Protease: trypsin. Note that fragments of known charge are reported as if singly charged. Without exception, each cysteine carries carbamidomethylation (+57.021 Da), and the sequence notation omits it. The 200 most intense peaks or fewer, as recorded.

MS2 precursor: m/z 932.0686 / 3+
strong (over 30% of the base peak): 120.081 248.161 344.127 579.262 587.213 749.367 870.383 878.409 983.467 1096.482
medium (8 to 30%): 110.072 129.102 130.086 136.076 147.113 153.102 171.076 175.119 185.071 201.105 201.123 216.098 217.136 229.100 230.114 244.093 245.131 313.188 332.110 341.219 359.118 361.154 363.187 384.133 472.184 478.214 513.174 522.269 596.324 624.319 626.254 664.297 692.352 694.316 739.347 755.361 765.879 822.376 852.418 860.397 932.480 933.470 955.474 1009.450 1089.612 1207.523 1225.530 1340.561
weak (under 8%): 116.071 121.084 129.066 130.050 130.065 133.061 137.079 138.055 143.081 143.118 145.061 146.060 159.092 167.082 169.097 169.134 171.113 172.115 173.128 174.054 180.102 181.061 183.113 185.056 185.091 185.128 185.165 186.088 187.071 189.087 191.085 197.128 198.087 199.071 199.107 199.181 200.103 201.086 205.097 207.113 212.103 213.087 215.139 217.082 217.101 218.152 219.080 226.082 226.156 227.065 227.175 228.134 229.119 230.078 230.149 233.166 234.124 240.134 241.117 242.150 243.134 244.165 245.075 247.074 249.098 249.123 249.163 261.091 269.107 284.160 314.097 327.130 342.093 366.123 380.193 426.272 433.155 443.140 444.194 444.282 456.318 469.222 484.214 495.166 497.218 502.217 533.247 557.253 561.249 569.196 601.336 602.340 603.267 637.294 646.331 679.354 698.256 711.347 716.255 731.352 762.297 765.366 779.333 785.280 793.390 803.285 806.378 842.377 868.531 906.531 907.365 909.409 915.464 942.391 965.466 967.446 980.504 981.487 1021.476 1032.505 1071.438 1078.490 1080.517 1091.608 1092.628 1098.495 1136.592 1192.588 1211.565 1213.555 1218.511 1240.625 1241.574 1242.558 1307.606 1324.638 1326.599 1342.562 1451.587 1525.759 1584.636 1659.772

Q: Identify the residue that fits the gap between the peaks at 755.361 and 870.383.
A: The gap equals 115.022 and corresponds to aspartate (D), which has a residue mass of 115.027.

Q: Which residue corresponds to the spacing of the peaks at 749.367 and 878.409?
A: Observed difference: 129.042. Matching residue: glutamate (E). Residue mass: 129.043.

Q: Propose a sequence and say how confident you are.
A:
  MLLEHMDIPMDQDESMEGLTDDTK	confident

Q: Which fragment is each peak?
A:
ion	m/z
immonium H	110.072
y2-NH3++	116.071
y1-H2O	129.102
y1-NH3	130.086
int GL-CO	143.118
y1	147.113
int GL	171.113
int EG	187.071
int ES-CO	189.087
int SM-CO	191.085
int LT-H2O	197.128
int ES-H2O	199.071
int LL-CO	199.181
int PM-CO	201.105
int DI-CO	201.123
int LT	215.139
int DQ-CO	216.098
int ES	217.082
int DQ-CO M+1	217.101
a2	217.136
int SM	219.080
int DE-H2O	227.065
int LL	227.175
int PM	229.100
int DI	229.119
y2-H2O	230.149
int LE	243.134
int DQ	244.093
int DE	245.075
b2	245.131
int MD	247.074
y2	248.161
y2 M+1	249.163
int ME	261.091
int HM	269.107
int DES-H2O	314.097
int DES	332.110
int PMD	344.127
int DQD	359.118
y3	363.187
int LEH	380.193
int HMD	384.133
int TDDT	433.155
int PMDQ	472.184
y4	478.214
int HMDI	497.218
int EHMD	513.174
y5-H2O	561.249
y5	579.262
int PMDQD	587.213
a5	596.324
b5	624.319
y6	692.352
int PMDQDE	716.255
y7-H2O	731.352
y7	749.367
b6	755.361
y8-H2O	860.397
b7	870.383
y8	878.409
a8	955.474
b8-H2O	965.466
b8	983.467
y9	1009.450
b9	1080.517
y10	1096.482
y11-H2O	1207.523
b10	1211.565
y11	1225.530
b11	1326.599
y12	1340.561
y13-NH3	1451.587

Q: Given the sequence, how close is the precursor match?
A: Error in ppm: -0.5 (calculated m/z 932.0690).

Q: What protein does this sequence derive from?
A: Baculoviral IAP repeat-containing protein 6 isoform X1 (LOC118275459, A0A9R0DQ71, Spodoptera frugiperda), residues 3198 to 3221 (other genes whose proteins hold it: 1).

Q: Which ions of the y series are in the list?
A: y1, y2, y3, y4, y5, y6, y7, y8, y9, y10, y11 and y12.

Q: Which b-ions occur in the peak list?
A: b2, b5, b6, b7, b8, b9, b10 and b11.